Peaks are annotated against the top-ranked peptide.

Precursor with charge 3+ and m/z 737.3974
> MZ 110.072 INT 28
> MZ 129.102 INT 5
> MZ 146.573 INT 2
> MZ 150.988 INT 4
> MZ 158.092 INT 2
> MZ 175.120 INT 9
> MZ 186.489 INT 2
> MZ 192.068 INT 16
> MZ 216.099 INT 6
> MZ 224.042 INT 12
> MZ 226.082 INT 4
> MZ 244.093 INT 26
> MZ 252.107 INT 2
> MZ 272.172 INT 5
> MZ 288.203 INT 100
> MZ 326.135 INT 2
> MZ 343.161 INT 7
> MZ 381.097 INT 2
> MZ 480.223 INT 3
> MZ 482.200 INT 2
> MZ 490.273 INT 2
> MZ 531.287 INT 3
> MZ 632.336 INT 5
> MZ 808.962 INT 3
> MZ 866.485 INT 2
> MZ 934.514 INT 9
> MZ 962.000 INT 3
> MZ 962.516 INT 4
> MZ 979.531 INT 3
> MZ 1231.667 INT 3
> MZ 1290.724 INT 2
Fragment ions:
y1+	175.120
y2+	288.203
y5+	531.287
y6+	632.336
y9+	979.531
y9++	490.273
y12+	1290.724
y15++	808.962
y17++	934.514
b2+	244.093
b3+	343.161
b4+	480.223
b11+	1231.667
b18++	962.000
y1-NH3+	158.092
y9-NH3+	962.516
b2-H2O+	226.082
b3-NH3+	326.135
a2+	216.099
immonium H	110.072
Candidate sequences:
1) NEVHNAVRPTLPLHTAGDIR (confidence 0.99)
Modifications: none | Elemental formula: C95H156N32O29 | Theoretical neutral mass: 2209.1716 Da | Error: -0.6 ppm | Intensity explained: 81%

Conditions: Sample: Bacillus subtilis subsp. subtilis str. 168. The study maps protein–protein interactions in Bacillus subtilis by combining in-cell crosslinking MS, co-fractionation MS and AlphaFold-Multimer structure prediction. In this co-fractionation dataset, lysates of cells crosslinked in vivo with DSSO and of untreated cells (three replicates each) were separated by size exclusion chromatography and fractions analysed by label-free LC-MS/MS to compare co-elution profiles. Experimental condition: strain: 168. enzyme=trypsin. Run on Q Exactive.